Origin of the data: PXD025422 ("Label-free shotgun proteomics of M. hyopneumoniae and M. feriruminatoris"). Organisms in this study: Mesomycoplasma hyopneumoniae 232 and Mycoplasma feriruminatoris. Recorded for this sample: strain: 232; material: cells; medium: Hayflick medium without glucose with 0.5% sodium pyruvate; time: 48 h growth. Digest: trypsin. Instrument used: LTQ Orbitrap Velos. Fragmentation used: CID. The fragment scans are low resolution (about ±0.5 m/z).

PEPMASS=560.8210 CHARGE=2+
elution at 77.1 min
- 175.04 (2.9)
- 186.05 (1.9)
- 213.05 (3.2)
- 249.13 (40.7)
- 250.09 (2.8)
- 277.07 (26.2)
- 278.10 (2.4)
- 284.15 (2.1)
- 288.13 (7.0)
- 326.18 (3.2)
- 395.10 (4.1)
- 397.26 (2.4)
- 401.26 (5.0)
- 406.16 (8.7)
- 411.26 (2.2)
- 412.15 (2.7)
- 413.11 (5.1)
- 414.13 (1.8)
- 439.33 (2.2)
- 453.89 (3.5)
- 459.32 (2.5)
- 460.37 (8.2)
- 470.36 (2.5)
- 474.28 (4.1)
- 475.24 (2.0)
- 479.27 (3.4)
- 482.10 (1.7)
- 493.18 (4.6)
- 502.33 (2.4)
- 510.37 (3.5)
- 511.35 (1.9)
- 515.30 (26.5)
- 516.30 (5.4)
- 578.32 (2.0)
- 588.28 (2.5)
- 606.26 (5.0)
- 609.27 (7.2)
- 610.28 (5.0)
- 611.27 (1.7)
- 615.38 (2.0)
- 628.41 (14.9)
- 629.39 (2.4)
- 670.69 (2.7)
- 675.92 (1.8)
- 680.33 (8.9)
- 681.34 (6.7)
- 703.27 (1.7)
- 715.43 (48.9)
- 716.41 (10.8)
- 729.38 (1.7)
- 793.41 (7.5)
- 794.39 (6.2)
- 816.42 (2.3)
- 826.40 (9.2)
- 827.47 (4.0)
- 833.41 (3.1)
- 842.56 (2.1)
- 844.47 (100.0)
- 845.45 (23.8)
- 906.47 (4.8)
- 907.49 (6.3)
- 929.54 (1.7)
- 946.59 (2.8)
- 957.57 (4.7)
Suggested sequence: YLESLNLIR (prob. 0.99)
Modified residues: none
Monoisotopic mass: 1119.6288 Da
Error: -1.2 ppm
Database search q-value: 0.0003
Protein match: Phosphoenolpyruvate-protein phosphotransferase (ptsI, Q600I5)
Protein positions: 568-576
Neutral mass: 1119.627 Da
What each peak is:
m/z 175.04: y1
m/z 288.13: y2
m/z 401.26: y3
m/z 515.30: y4
m/z 628.41: y5
m/z 715.43: y6
m/z 844.47: y7
m/z 957.57: y8
m/z 479.27: y8 2+
m/z 277.07: b2
m/z 406.16: b3
m/z 493.18: b4
m/z 606.26: b5
m/z 833.41: b7
m/z 946.59: b8
m/z 826.40: y7-H2O
m/z 588.28: b5-H2O
m/z 703.27: b6-NH3
m/z 816.42: b7-NH3
m/z 249.13: a2
m/z 516.30: y4 13C
m/z 629.39: y5 13C
m/z 716.41: y6 13C
m/z 845.45: y7 13C